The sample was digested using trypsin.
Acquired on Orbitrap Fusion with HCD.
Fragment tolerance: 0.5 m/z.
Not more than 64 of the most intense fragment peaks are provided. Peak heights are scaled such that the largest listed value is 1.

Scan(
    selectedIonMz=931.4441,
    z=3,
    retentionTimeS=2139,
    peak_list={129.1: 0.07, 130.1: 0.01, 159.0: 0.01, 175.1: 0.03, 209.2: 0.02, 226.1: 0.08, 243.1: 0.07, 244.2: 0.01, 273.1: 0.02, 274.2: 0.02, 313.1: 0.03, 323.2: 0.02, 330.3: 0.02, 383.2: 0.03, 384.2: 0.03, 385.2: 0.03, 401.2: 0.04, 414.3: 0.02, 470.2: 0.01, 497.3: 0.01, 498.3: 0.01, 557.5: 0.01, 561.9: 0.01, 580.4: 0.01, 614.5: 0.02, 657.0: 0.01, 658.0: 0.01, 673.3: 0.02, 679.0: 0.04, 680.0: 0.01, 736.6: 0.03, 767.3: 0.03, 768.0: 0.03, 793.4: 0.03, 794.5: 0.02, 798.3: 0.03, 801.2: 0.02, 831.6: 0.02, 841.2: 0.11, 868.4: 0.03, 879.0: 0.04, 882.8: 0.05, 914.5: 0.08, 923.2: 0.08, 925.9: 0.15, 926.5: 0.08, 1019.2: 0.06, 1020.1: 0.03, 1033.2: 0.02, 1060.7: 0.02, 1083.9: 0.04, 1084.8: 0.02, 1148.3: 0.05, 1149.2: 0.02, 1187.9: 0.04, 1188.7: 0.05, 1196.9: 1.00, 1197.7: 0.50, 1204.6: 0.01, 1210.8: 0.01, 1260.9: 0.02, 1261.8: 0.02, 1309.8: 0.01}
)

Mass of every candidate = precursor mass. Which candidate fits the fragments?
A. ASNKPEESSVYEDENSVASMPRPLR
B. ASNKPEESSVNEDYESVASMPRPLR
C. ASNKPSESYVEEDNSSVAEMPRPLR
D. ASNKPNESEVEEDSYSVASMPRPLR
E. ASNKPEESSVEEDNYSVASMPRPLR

Which one? A, ASNKPEESSVYEDENSVASMPRPLR.

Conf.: very high
Assigned peaks:
- y21++, 1196.9
- parent-H2O+++, 925.9
- y22+++, 841.2
- y18++, 1019.2
- y20++, 1148.3
- b4, 401.2
- y19++, 1083.9
- y12++, 679.0
- b4-NH3, 384.2
- y1, 175.1
- y13++, 736.6
- b4-H2O, 383.2
- y14++, 801.2
- b3, 273.1